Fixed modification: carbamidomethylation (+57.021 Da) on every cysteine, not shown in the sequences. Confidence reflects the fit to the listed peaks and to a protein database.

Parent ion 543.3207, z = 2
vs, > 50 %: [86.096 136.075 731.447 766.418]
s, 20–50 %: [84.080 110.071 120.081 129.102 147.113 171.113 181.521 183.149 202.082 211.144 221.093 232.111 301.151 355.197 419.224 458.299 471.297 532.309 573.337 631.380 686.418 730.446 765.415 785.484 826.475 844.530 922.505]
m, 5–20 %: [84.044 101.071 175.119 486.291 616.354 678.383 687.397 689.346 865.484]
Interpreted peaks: y1 +K (147.113), y6 (573.337), y7 +I (686.418), y8 +V (785.484), b2 +SN (202.082), b3 +V (301.151), y1-H2O (129.102), b10-NH3 (922.505), Imm-K-NH3 (84.080), Imm-L/I (86.096)
Suggested sequence: SNVVIALAGNK, probability 0.99
Modifications: none
Chemical formula: C47H84N14O15
Share of listed intensity explained: 29%
Cleavages seen: 5 of 10
Organism: Toxoplasma gondii
Observed mass: 1084.627 Da
Residues the ladder does not order: S1-N2, A6-N10

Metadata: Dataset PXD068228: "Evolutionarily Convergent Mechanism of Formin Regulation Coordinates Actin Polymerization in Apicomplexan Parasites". The specimen is from Toxoplasma gondii ME49. Recorded for this sample: strain: ME49; extract: in-gel tryptic digest. Enzyme used for proteolysis: trypsin. The peptides were measured on Orbitrap Eclipse.